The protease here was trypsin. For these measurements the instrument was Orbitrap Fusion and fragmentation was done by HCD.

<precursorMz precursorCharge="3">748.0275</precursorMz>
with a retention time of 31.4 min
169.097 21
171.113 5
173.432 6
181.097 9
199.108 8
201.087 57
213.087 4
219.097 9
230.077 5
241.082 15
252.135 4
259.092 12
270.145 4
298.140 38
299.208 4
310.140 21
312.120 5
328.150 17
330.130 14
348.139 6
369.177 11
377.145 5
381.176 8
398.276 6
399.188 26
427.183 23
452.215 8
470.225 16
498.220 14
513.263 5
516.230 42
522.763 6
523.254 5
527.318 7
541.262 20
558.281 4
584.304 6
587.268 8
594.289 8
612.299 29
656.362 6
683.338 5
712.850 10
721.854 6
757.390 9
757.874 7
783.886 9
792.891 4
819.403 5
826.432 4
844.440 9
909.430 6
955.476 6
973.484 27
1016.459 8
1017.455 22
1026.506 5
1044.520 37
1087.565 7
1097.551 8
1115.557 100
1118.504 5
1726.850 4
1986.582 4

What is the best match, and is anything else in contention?
KAVVEETSEAAPTEAAAAPAEEA
Est. probability: 99%

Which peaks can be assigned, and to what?
b11 (1115.557) | y2-H2O (201.087) | y5 (516.230) | PAE internal (298.140) | b10 (1044.520) | b9 (973.484) | APTE internal (399.188) | PAEE internal (427.183) | PTE-H2O internal (310.140) | AP internal (169.097) | PTEAAA internal (541.262) | PTE internal (328.150) | PTEAA internal (470.225) | EE-H2O internal (241.082) | y3-H2O (330.130) | y5-H2O (498.220) | EE internal (259.092) | EAAP internal (369.177) | b14-H2O^2+ (712.850) | b16-H2O^2+ (783.886) | PT-H2O internal (181.097) | y2 (219.097) | b8 (844.440) | y6 (587.268) | PT internal (199.108) | b11-H2O (1097.551) | a11 (1087.565) | b5 (527.318) | b4 (398.276) | b10^2+ (522.763) | b14^2+ (721.854) | b6 (656.362) | y3 (348.139) | b9-H2O (955.476) | AV internal (171.113) | b10-H2O (1026.506) | b17-H2O^2+ (819.403) | b8-H2O (826.432) | b16^2+ (792.891) | APT internal (270.145) | b11^2+ (558.281) | b18 (1726.850) | APT-H2O internal (252.135) | b3 (299.208)